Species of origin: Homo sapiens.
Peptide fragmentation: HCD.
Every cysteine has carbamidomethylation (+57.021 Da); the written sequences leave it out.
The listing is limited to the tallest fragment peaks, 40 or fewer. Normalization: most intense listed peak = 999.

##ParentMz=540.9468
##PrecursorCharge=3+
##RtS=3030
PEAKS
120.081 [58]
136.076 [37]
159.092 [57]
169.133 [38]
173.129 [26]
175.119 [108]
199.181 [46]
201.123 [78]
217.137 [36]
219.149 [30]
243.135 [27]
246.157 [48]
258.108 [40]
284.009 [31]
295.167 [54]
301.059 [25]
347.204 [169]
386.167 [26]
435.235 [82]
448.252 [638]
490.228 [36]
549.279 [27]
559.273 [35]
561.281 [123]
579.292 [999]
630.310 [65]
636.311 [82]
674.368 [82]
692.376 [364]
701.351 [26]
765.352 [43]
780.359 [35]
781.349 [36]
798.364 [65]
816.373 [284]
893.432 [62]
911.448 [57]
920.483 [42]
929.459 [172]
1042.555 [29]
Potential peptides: {"LSTEQAADILMTTAR": "very high, 99%"}
Theoretical neutral mass: 1619.8189 Da | Mass error: -0.2 ppm | Share of listed intensity explained: 80% | Cleavages seen: 11 of 14 | Observed mass: 1619.819 Da
Fragment annotation:
* 173.13 = a2
* 175.12 = y1
* 201.12 = b2
* 246.16 = y2
* 258.11 = int. EQ
* 347.20 = y3
* 386.17 = int. QAAD
* 448.25 = y4
* 559.27 = b5
* 561.28 = y5-H2O
* 579.29 = y5
* 630.31 = b6
* 674.37 = y6-H2O
* 692.38 = y6
* 701.35 = b7
* 798.36 = b8-H2O
* 816.37 = b8
* 911.45 = b9-H2O
* 920.48 = y8
* 929.46 = b9